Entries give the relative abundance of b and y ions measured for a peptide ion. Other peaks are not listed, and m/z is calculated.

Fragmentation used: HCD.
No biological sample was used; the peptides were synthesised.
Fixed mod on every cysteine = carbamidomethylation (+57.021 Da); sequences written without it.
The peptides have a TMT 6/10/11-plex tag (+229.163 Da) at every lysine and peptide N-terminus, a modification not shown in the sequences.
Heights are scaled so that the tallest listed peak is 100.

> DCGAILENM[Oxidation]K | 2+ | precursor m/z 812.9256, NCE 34
345.197/86 b1;376.276/64 y1;505.228/31 b2;523.311/9 y2;562.249/30 b3;
633.286/96 b4;637.354/20 y3;746.370/100 b5;766.397/15 y4;859.455/49 b6;
879.481/13 y5;988.497/48 b7;992.565/5 y6;1102.540/23 b8;1120.623/4 y8;
1280.654/4 y9

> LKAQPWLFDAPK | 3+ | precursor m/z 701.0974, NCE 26
237.168/3 y2^2;272.686/1 y3^2;343.254/2 b1;350.760/2 b2^2;376.276/7 y1;
386.278/4 b3^2;403.734/1 y5^2;450.308/64 b4^2;473.328/60 y2;498.834/7 b5^2;
544.366/47 y3;591.874/62 b6^2;601.842/18 y8^2;648.416/100 b7^2;659.393/31 y4;
721.950/41 b8^2;771.549/2 b3;779.463/80 b9^2;806.461/49 y5;814.982/59 b10^2;
880.019/4 y11^2;899.608/21 b4;919.545/21 y6;1105.624/4 y7;1182.740/3 b6;
1202.677/15 y8;1557.919/1 b9

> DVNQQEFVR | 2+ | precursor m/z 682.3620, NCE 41
175.119/100 y1;274.187/9 y2;345.197/75 b1;421.256/25 y3;444.266/41 b2;
550.298/8 y4;558.308/52 b3;678.357/8 y5;686.367/39 b4;806.416/7 y6;
814.426/27 b5;920.458/15 y7;943.468/36 b6;1019.527/45 y8;1090.537/9 b7

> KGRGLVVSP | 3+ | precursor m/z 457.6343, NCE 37
116.071/100 y1;203.103/48 y2;294.218/3 b1^2;400.779/6 b3^2;429.290/5 b4^2;
485.832/27 b5^2;535.366/91 b6^2;584.900/39 b7^2;587.428/1 b1;628.416/19 b8^2;
970.656/1 b5;1069.725/3 b6

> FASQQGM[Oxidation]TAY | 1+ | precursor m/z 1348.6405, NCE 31
377.239/40 b1;448.276/52 b2;535.308/48 b3;663.366/80 b4;791.425/100 b5;
848.446/78 b6;995.482/18 b7;1096.529/21 b8;1167.567/21 b9

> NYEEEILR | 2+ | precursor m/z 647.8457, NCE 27
175.119/100 y1;288.203/7 y2;344.213/27 b1;401.287/41 y3;507.276/9 b2;
530.330/25 y4;636.319/27 b3;659.372/20 y5;765.362/23 b4;788.415/4 y6;
894.404/45 b5;951.478/9 y7;1007.488/26 b6;1120.572/15 b7

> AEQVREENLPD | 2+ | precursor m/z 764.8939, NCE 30
231.098/61 y2;301.207/9 b1;344.182/7 y3;407.243/3 b5^2;430.250/11 b2;
471.764/5 b6^2;536.285/22 b7^2;558.308/6 b3;593.307/43 b8^2;649.849/100 b9^2;
657.377/7 b4;698.375/31 b10^2;872.411/4 y7;971.479/2 y8;1099.538/6 y9;
1185.606/4 b8;1228.580/5 y10;1298.690/13 b9

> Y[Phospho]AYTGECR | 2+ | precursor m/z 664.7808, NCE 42
175.119/100 y1;335.150/96 y2;464.192/4 y3;473.200/49 b1;521.214/29 y4;
544.237/48 b2;622.261/17 y5;707.300/43 b3;785.325/11 y6;808.348/11 b4;
856.362/27 y7;865.369/19 b5;994.412/24 b6

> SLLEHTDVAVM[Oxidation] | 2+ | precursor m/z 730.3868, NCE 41
166.053/22 y1;265.122/6 y2;317.202/7 b1;405.240/34 b5^2;430.286/19 b2;
455.763/16 b6^2;513.277/94 b7^2;543.370/31 b3;562.811/10 b8^2;598.330/4 b9^2;
672.413/100 b4;809.472/8 b5;910.520/2 b6;1025.547/13 b7

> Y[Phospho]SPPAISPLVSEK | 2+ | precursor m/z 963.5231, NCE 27
376.276/45 y1;473.200/49 b1;505.318/11 y2;560.232/100 b2;592.350/68 y3;
683.911/44 y11^2;691.419/14 y4;727.427/9 y12^2;825.375/33 b5;901.556/64 y6;
938.459/85 b6;988.588/90 y7;1025.491/25 b7;1101.672/14 y8;1269.762/15 y10;
1334.696/30 b10;1366.814/69 y11;1453.846/22 y12

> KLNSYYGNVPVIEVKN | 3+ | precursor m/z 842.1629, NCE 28
451.297/2 b4^2;490.319/7 y2;514.321/18 y7^2;532.829/5 b5^2;563.855/2 y8^2;
589.387/6 y3;614.361/10 b6^2;642.871/6 b7^2;699.893/57 b8^2;718.430/8 y4;
749.427/100 b9^2;797.953/2 b10^2;831.514/11 y5;847.488/9 b11^2;904.030/4 b12^2;
930.582/2 y6;968.551/3 b13^2;1018.085/1 b14^2;1027.635/50 y7;1126.703/2 y8;
1297.768/1 y10;1398.778/3 b8;1497.847/6 b9

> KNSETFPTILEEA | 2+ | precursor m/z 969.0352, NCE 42
219.098/3 y2;583.335/100 b6^2;587.428/18 b1;631.861/18 b7^2;682.385/25 b8^2;
701.471/10 b2;788.503/6 b3;917.546/25 b4;1018.593/22 b5;1165.662/18 b6;
1363.762/3 b8

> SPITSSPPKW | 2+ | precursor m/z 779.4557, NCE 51
317.202/100 b1;414.255/13 b2;527.339/31 b3;562.355/19 y2;628.387/22 b4;
659.408/42 y3;715.419/9 b5;756.461/22 y4;802.451/3 b6;843.493/1 y5

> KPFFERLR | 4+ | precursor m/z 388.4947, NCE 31
175.119/39 y1;222.656/35 y3^2;287.177/4 y4^2;288.203/20 y2;294.218/94 b1^2;
322.184/3 y7^3;342.744/6 b2^2;360.711/5 y5^2;416.278/100 b3^2;421.925/30 b6^3;
434.245/7 y6^2;444.304/3 y3;459.620/15 b7^3;482.772/77 y7^2;489.812/26 b4^2;
554.334/19 b5^2;573.347/3 y4;587.428/4 b1;720.415/4 y5;867.484/3 y6;
964.536/5 y7